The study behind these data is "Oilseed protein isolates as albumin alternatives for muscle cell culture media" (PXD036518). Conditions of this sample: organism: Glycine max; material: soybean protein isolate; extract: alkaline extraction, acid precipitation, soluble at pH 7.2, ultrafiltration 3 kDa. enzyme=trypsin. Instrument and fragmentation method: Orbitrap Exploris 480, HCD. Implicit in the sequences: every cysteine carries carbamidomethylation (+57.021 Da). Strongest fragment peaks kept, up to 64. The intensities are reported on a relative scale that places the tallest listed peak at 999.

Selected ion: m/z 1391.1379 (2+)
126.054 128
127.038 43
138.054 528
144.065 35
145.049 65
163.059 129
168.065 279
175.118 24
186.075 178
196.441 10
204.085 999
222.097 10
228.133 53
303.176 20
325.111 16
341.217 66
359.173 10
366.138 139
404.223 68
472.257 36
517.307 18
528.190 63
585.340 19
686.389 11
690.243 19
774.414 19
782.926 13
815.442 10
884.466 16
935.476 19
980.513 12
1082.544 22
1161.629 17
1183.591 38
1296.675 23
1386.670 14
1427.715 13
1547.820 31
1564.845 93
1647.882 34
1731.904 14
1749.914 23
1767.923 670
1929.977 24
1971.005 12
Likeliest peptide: LNLMLTFTN(HexNAc2Hex5)ITQR (fairly confident, 90%)
Mods: an N-glycan of composition HexNAc2Hex5 on N9
Elemental formula: C115H193N21O55S
Calculated monoisotopic mass: 2780.2672 Da
Explained intensity: 83%
Bond coverage: 9 of 12
Neutral mass: 2780.261 Da
Order taken from the database: L1-N2, F7-N9
Fragment ions: 204.085 [HexNAc] | 1767.923 [Y1] | 138.054 [HexNAc fragment] | 168.065 [HexNAc-2H2O] | 186.075 [HexNAc-H2O] | 366.138 [HexHexNAc] | 1564.845 [Y0] | 404.223 [y3] | 341.217 [b3] | 528.190 [Hex2HexNAc] | 228.133 [b2] | 472.257 [b4] | 144.065 [HexNAc fragment] | 175.118 [y1] | 303.176 [y2] | 585.340 [b5] | 517.307 [y4] | 1161.629 [b10] | 884.466 [Y1++] | 782.926 [Y0++] | 980.513 [y8] | 1971.005 [Y2] | 686.389 [b6] | 359.173 [int NLM] | 815.442 [b7-H2O]